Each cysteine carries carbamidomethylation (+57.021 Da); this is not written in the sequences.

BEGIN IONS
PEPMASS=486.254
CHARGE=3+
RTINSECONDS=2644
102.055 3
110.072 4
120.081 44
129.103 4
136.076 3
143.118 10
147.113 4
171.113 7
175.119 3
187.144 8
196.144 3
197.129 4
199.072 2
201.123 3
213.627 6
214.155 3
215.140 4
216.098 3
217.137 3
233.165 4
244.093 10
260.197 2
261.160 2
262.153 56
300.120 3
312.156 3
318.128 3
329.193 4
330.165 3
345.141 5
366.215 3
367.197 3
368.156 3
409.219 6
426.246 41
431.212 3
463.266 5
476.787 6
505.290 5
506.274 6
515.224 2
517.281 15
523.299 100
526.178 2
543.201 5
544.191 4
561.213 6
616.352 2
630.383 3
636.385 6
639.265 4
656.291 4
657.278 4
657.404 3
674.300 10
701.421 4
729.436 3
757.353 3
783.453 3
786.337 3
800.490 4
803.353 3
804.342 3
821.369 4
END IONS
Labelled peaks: 175.119 -> y1 +R, 329.193 -> y3 +GP, 426.246 -> y4 +P, 213.627 -> y4²⁺, 523.299 -> y5 +P, 262.153 -> y5²⁺, 636.385 -> y6 +I, 783.453 -> y7 +F, 244.093 -> b2 +NE, 345.141 -> b3 +T, 561.213 -> b5 +SE, 674.300 -> b6 +L, 821.369 -> b7 +F, 409.219 -> y4-NH3, 506.274 -> y5-NH3, 543.201 -> b5-H2O, 544.191 -> b5-NH3, 656.291 -> b6-H2O, 657.278 -> b6-NH3, 803.353 -> b7-H2O, 804.342 -> b7-NH3, 216.098 -> a2, 233.165 -> internal LF-CO, 261.160 -> internal LF, 300.120 -> internal ETS-H2O, 312.156 -> internal SEL-H2O, 318.128 -> internal ETS, 330.165 -> internal SEL, 431.212 -> internal TSEL, 102.055 -> imm E, 120.081 -> imm F
Peptide candidates:
  NETSELFIPPGPR, probability 99%
Mods: none; Calculated mass: 1455.7358 Da; Explained intensity: 72%; Bonds covered: 9 of 12; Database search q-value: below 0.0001; Protein match: Energy-dependent translational throttle protein EttA (ettA, A0A6L9JRA0); Position in protein: 306-318; Order not fixed by the main ion series: N1-E2, S4-E5, G11-P12

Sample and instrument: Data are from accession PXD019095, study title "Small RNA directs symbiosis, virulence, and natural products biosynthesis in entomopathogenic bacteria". The sample was taken from Photorhabdus laumondii. Protease for the digest: trypsin. The peptides were measured on Q Exactive.